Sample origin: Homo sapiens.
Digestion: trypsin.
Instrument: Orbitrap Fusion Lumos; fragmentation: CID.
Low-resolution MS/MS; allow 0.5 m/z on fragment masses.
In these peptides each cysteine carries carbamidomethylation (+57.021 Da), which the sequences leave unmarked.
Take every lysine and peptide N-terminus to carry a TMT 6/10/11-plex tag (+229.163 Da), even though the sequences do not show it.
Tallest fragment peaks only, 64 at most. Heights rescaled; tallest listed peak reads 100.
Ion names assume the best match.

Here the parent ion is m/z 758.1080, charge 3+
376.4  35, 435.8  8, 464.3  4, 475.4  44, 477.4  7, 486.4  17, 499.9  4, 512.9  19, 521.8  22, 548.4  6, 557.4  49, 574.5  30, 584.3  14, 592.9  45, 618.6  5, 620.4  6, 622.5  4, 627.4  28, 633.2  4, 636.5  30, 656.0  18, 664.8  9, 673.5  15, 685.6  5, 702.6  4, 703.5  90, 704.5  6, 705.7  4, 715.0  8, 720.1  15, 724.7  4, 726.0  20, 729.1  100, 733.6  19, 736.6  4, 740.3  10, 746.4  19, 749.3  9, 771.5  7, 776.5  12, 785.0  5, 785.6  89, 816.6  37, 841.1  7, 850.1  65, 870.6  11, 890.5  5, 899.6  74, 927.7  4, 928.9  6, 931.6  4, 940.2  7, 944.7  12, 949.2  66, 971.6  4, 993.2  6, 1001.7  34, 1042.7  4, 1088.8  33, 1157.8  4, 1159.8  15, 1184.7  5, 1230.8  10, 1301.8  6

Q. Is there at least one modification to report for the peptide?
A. None.

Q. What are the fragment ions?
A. 376.4 -> y1+, 435.8 -> b6++, 475.4 -> y2+, 486.4 -> b7++, 521.8 -> b8++, 548.4 -> b9-H2O++, 557.4 -> b9++, 574.5 -> y3+, 592.9 -> b10++, 620.4 -> b4+, 627.4 -> b11-H2O++, 636.5 -> b11++, 656.0 -> b12-H2O++, 664.8 -> b12++, 685.6 -> y4-H2O+, 703.5 -> y4+, 704.5 -> y4+ M+1, 720.1 -> b13-H2O++, 729.1 -> b13++, 733.6 -> b5+, 776.5 -> b14-H2O++, 785.6 -> b14++, 816.6 -> y5+, 841.1 -> b15-H2O++, 850.1 -> b15++, 870.6 -> b6+, 890.5 -> b16-H2O++, 899.6 -> b16++, 927.7 -> y6-NH3+, 940.2 -> b17-H2O++, 944.7 -> y6+, 949.2 -> b17++, 971.6 -> b7+, 1001.7 -> y7+, 1042.7 -> b8+, 1088.8 -> y8+, 1159.8 -> y9+, 1184.7 -> b10+, 1230.8 -> y10+, 1301.8 -> y11+

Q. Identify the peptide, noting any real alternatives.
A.
  GYGLLHTAAASGQIEVVK 99%

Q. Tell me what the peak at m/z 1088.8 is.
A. m/z 1088.8 = y8+; the last 8 residues (SGQIEVVK), charge 1+.

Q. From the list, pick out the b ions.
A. b4, b5, b6, b7, b8, b9, b10, b11, b12, b13, b14, b15, b16 and b17.

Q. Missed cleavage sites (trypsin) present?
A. There are none.